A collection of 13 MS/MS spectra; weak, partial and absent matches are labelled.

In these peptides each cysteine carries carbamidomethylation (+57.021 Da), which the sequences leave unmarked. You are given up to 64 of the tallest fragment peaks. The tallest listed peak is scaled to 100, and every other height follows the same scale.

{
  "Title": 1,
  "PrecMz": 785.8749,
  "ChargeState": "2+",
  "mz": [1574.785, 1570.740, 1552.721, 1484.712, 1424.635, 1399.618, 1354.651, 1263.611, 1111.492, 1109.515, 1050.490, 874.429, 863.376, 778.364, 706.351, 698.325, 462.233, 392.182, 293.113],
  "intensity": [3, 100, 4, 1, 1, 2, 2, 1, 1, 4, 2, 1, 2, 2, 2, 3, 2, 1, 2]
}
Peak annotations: 1570.740 [prec]; 1109.515 [b9]; 698.325 [b6]; 462.233 [y3]; 1424.635 [b11]
Suggested sequence: SGYFSRPWQWEK 90%

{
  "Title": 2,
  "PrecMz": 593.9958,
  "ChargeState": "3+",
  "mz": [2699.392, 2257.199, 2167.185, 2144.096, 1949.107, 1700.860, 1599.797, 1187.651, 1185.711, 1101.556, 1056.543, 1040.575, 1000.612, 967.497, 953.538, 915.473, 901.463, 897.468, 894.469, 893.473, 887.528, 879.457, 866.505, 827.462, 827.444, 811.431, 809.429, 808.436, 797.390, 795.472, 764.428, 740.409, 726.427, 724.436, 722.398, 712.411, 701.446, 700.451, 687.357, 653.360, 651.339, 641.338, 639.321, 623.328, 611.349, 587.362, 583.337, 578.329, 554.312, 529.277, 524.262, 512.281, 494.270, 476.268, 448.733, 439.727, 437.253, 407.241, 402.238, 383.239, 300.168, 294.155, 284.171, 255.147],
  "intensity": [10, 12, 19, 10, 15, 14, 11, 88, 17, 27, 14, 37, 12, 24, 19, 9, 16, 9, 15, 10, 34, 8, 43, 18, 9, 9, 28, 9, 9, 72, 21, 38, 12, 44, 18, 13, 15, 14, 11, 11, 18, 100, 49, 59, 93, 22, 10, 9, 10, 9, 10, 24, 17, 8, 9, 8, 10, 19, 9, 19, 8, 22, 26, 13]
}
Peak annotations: 641.338 [b6]; 611.349 [y5]; 795.472 [y7]; 623.328 [b6-H2O]; 724.436 [y6]; 866.505 [y8]; 740.409 [b7]; 1040.575 [y10]; 809.429 [b8-H2O]; 284.171 [y2]; 512.281 [y4]; 967.497 [b10-H2O]; 294.155 [b3]; 953.538 [y9]; 407.241 [b4]; 383.239 [y3]; 722.398 [b7-H2O]; 494.270 [y4-H2O]; 1056.543 [b11]; 712.411 [a7]; 554.312 [b5]; 448.733 [b9-H2O++]; 808.436 [b16-H2O++]; 827.444 [b8]
Suggested sequence: VHGIFSVSSAALVEVHK 99%

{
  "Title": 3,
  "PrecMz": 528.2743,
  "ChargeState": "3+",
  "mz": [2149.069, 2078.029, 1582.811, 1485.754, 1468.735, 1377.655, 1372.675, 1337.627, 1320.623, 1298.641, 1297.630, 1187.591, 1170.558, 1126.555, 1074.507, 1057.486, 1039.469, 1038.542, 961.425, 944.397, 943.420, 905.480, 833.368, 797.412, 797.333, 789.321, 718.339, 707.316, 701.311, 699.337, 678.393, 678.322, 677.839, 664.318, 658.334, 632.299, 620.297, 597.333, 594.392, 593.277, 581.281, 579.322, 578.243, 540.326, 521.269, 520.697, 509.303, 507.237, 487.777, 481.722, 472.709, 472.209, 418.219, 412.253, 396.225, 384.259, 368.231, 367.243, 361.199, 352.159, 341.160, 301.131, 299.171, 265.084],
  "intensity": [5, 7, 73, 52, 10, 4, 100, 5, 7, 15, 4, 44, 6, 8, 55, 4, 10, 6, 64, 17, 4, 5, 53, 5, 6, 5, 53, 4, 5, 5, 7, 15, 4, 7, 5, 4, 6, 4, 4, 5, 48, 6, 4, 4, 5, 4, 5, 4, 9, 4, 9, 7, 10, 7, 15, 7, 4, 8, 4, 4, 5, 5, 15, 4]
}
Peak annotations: 1372.675 [y11]; 1582.811 [prec]; 961.425 [y7]; 1074.507 [y8]; 833.368 [y6]; 718.339 [y5]; 1485.754 [y12]; 581.281 [y4]; 1187.591 [y9]; 944.397 [y7-NH3]; 678.322 [y11-NH3++]; 396.225 [b4]; 299.171 [int(LGQ)]; 418.219 [y3]; 1468.735 [y12-NH3]; 472.209 [y7-H2O++]; 412.253 [int(LGQL)]; 1170.558 [y9-NH3]; 658.334 [y10++]; 301.131 [int(HY)]; 509.303 [b5]; 701.311 [y5-NH3]; 361.199 [y2]; 943.420 [y7-H2O]; 677.839 [y11-H2O++]; 1297.630 [y10-H2O]; 1057.486 [y8-NH3]; 368.231 [a4]
Suggested sequence: PLGQLLQDHYGWR 99%

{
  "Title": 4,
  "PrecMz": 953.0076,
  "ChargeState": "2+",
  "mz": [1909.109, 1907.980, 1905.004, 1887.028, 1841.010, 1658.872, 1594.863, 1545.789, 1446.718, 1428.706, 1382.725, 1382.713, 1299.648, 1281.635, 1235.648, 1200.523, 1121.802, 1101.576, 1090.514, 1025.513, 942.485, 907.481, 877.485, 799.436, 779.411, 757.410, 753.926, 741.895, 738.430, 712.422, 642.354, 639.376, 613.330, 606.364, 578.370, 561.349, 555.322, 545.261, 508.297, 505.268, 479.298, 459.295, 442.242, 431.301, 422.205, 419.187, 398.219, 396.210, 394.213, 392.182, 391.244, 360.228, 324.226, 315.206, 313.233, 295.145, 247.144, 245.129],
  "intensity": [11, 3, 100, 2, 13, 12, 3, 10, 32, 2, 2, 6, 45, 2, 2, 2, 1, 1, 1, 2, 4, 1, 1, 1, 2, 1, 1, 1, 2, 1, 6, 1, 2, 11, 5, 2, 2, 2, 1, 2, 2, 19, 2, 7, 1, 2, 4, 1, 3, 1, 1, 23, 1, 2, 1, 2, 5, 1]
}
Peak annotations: 1905.004 [prec]; 1299.648 [y11]; 1446.718 [y12]; 360.228 [b3]; 459.295 [b4]; 1658.872 [y14]; 606.364 [b5]; 1545.789 [y13]; 431.301 [a4]; 642.354 [y6]; 247.144 [b2]; 578.370 [a5]; 942.485 [y8]; 1594.863 [y14-CH4SO]; 1235.648 [y11-CH4SO]; 1382.725 [y12-CH4SO]; 1428.706 [y12-H2O]; 1281.635 [y11-H2O]; 1025.513 [y9-CH4SO]; 442.242 [y4]; 555.322 [y5]; 779.411 [y7]; 545.261 [y9++]; 245.129 [int(FP)]
Suggested sequence: FVLVFPLM(ox)YHSLN(-nh3)GIR 70%

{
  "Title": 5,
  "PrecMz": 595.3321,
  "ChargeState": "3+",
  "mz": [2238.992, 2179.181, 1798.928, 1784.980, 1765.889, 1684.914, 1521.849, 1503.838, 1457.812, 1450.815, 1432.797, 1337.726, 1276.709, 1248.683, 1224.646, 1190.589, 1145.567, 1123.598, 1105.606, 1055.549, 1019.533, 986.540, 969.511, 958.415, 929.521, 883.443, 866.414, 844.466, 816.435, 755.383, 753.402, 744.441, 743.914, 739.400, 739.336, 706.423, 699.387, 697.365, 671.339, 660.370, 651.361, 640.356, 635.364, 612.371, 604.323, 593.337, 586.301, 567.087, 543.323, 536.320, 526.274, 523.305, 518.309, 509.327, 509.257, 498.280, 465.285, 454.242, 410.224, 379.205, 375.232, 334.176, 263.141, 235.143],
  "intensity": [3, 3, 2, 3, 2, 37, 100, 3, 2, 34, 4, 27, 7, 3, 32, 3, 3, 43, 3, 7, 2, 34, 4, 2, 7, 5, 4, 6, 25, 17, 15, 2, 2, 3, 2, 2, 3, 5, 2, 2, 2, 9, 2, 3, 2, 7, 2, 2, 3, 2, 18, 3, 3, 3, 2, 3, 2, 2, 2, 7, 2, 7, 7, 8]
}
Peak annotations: 1521.849 [y15]; 1123.598 [y11]; 1684.914 [y16]; 986.540 [y10]; 1450.815 [y14]; 1224.646 [y12]; 1337.726 [y13]; 816.435 [y8]; 235.143 [a2]; 929.521 [y9]; 263.141 [b2]; 334.176 [b3]; 969.511 [y10-NH3]; 1432.797 [y14-H2O]; 1503.838 [y15-H2O]; 543.323 [y5]; 375.232 [y3]; 651.361 [y7-H2O]
Suggested sequence: VYAILTHGIFS(-h2o)GPAISR 85%

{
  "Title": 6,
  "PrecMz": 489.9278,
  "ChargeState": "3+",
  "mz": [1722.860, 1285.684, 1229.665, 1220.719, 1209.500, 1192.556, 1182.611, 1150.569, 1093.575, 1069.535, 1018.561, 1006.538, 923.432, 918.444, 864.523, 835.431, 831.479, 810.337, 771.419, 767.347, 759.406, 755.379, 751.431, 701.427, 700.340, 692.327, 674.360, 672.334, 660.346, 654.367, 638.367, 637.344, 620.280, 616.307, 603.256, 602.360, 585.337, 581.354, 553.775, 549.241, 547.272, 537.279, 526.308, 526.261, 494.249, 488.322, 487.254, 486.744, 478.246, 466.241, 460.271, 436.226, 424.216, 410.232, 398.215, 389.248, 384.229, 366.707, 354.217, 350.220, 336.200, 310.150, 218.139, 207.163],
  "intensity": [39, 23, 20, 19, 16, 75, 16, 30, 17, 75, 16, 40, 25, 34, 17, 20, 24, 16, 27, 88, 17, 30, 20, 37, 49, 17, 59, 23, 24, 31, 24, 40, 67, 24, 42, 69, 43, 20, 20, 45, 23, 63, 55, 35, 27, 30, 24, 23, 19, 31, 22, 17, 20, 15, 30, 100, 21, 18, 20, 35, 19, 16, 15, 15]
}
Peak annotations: 389.248 [y3]; 767.347 [b7]; 602.360 [y5]; 620.280 [b6]; 549.241 [b5]; 585.337 [y5-NH3]; 603.256 [b6-NH3]; 701.427 [y6]; 488.322 [y4]; 831.479 [y7-NH3]; 460.271 [y8++]; 310.150 [int(TAH)]; 410.232 [y11+++]
Suggested sequence: (pyro)-EQTAHAFVNVLTR 70%

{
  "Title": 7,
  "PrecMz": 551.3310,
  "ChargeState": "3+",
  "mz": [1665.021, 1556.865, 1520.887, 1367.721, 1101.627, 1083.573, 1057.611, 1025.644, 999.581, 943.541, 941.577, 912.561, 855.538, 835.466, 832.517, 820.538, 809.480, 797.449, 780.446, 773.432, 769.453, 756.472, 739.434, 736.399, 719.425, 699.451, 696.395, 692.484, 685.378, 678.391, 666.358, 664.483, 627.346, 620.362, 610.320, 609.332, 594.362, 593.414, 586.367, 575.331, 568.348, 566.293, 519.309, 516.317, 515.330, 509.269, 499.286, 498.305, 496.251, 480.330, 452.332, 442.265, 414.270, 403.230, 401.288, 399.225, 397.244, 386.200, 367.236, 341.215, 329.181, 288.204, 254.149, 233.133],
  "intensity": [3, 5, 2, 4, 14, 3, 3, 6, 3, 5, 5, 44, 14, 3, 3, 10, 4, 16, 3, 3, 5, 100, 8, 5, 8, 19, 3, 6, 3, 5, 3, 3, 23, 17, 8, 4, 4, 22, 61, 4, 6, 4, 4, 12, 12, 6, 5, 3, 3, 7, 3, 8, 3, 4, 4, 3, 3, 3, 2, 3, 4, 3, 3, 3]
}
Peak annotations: 756.472 [y7]; 586.367 [y5]; 912.561 [y9]; 627.346 [b7]; 699.451 [y6]; 797.449 [b9]; 855.538 [y8]; 515.330 [y4]; 610.320 [b7-NH3]; 719.425 [y15++]; 442.265 [b5]; 1025.644 [y10]; 499.286 [b6]; 769.453 [a9]; 329.181 [b4]; 401.288 [y3]; 609.332 [b7-H2O]; 414.270 [a5]; 288.204 [y2]; 254.149 [b3-H2O]; 498.305 [y4-NH3]; 341.215 [int(NLL)]; 1520.887 [y16-H2O]
Suggested sequence: ITGGLGQLGVGLANLLR 99%

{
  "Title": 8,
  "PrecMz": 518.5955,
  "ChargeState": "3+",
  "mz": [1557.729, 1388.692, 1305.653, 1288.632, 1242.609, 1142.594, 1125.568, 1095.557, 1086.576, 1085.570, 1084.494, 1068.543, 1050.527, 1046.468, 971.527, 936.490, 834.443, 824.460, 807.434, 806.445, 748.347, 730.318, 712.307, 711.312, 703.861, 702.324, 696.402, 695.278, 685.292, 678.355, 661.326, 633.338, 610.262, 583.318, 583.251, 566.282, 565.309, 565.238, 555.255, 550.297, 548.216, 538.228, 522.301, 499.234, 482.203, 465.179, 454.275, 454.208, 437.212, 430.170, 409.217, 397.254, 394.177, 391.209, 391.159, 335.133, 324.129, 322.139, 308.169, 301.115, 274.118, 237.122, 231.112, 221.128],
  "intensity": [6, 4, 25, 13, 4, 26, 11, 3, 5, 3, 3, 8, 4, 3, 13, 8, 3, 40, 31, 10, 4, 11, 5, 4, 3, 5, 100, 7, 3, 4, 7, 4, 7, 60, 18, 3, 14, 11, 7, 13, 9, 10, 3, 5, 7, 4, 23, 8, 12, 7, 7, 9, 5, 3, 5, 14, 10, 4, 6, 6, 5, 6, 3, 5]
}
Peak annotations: 696.402 [y6]; 583.318 [y5]; 824.460 [y7]; 807.434 [y7-NH3]; 1142.594 [y10]; 1305.653 [y11]; 454.275 [y4]; 583.251 [b5]; 335.133 [int(YGN)]; 565.309 [y5-H2O]; 1288.632 [y11-NH3]; 971.527 [y8]; 437.212 [int(LEGH)]; 730.318 [b6]; 1125.568 [y10-NH3]; 565.238 [b5-H2O]; 324.129 [int(EGH)]; 806.445 [y7-H2O]; 397.254 [y3]; 1068.543 [y9-NH3]; 482.203 [int(YGNF)]; 555.255 [a5]; 308.169 [int(GHL)]; 394.177 [b3-H2O]; 712.307 [b6-H2O]; 221.128 [a2]; 702.324 [a6]; 1388.692 [y12-H2O]; 322.139 [int(TYG)]; 231.112 [b2-H2O]; 1085.570 [y9]; 703.861 [y12++]
Suggested sequence: FTYGNFQLEGHLK 99%

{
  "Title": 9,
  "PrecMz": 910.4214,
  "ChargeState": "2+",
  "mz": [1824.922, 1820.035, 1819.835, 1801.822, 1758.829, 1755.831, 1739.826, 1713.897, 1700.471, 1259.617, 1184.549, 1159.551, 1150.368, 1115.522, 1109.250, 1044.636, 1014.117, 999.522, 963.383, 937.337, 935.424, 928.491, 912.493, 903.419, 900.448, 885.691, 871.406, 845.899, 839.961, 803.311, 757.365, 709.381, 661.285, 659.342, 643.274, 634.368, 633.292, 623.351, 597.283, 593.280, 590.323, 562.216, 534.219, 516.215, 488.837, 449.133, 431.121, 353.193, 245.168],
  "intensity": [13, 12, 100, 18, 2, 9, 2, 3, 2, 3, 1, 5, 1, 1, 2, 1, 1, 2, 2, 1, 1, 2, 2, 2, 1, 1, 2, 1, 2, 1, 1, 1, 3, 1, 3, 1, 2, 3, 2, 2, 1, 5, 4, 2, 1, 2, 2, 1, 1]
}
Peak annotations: 1819.835 [prec]; 1159.551 [y10]; 562.216 [b5]; 534.219 [a5]; 661.285 [b6]; 643.274 [b6-H2O]; 623.351 [y5]; 449.133 [b4]; 431.121 [b4-H2O]; 633.292 [a6]; 999.522 [y9]; 597.283 [b6-CH4SO]; 963.383 [b9]; 928.491 [y8]; 845.899 [y15++]; 803.311 [b7-H2O]
Suggested sequence: EGDM(ox)IVCAAYAHELPK 90%

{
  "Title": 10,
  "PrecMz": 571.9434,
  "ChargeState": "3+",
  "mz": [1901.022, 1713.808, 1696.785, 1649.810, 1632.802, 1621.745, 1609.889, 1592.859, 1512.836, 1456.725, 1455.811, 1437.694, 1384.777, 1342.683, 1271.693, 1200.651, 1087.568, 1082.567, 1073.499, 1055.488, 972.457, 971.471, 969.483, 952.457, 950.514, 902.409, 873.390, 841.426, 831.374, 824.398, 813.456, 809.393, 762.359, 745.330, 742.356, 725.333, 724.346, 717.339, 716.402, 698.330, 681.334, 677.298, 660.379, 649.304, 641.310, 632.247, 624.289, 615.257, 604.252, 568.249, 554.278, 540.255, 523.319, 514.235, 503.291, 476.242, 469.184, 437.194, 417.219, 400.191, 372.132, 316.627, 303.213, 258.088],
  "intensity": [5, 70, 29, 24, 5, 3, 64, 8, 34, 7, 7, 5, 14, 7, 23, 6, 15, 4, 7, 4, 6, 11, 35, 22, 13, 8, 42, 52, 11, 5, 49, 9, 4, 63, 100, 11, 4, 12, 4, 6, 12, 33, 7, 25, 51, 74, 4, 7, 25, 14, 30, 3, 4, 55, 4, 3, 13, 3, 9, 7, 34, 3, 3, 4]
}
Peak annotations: none
Suggested sequence: unassigned

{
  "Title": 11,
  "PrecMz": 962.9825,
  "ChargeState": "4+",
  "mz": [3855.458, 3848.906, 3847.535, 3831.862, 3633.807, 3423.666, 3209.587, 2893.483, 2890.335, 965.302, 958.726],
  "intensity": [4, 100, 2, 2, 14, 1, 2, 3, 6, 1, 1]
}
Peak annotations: 3848.906 [prec]; 3633.807 [y31]; 958.726 [prec-NH3++++]; 3423.666 [y29]
Suggested sequence: SQPISQHGQLANFLQAHEHLSWLHEINSQELEK 60%

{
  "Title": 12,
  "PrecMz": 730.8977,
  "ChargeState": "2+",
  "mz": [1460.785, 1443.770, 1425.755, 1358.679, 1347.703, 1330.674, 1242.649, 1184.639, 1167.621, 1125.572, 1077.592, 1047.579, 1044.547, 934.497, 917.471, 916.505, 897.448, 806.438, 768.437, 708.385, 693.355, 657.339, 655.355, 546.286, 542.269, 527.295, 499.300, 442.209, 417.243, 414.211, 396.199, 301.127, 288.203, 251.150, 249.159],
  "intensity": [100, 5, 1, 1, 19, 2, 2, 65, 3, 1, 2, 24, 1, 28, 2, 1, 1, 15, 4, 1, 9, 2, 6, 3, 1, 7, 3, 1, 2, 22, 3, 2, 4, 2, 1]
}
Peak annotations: 1460.785 [prec]; 1184.639 [y9]; 934.497 [y7]; 1047.579 [y8]; 414.211 [b3]; 1347.703 [y10]; 806.438 [y6]; 693.355 [y5]; 527.295 [b4]; 655.355 [b5]; 768.437 [b6]; 288.203 [y2]; 1167.621 [y9-NH3]; 546.286 [y4]; 499.300 [a4]; 396.199 [b3-H2O]; 301.127 [int(YH)]; 917.471 [y7-NH3]; 1330.674 [y10-NH3]; 417.243 [y3]; 251.150 [int(HL)]; 249.159 [a2]; 1044.547 [b8]; 542.269 [int(YHLQ)]
Suggested sequence: IYHLQLFEELR 99%

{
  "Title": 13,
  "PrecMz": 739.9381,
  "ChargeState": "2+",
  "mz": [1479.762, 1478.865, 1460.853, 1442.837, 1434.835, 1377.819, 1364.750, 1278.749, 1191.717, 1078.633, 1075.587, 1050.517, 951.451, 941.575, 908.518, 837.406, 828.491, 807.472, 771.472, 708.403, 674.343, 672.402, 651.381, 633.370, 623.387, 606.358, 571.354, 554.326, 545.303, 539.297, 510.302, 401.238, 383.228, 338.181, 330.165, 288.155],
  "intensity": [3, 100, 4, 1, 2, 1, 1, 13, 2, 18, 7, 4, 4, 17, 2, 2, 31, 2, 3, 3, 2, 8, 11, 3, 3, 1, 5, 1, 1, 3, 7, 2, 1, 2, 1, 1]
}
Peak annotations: 1478.865 [prec]; 828.491 [y8]; 1078.633 [y10]; 941.575 [y9]; 1278.749 [y12]; 651.381 [b6]; 672.402 [y6]; 571.354 [y5]; 633.370 [b6-H2O]; 708.403 [b7]; 771.472 [y7]; 623.387 [a6]; 807.472 [b8]; 401.238 [b4]; 908.518 [b9]; 338.181 [int(SLH)]; 1191.717 [y11]; 383.228 [b4-H2O]; 1377.819 [y13]; 288.155 [b3]; 554.326 [y5-NH3]
Suggested sequence: TVSLHLGVTPSVLR 99%

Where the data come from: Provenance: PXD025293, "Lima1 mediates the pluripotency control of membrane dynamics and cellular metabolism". Source organism: Mus musculus. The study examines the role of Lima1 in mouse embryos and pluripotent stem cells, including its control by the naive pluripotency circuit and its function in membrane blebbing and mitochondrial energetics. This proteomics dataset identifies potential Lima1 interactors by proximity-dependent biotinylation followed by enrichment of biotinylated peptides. Digestion protease: trypsin. Spectra were acquired on timsTOF Pro. Fragment m/z values are singly charged equivalents where a charge could be assigned, and as recorded otherwise.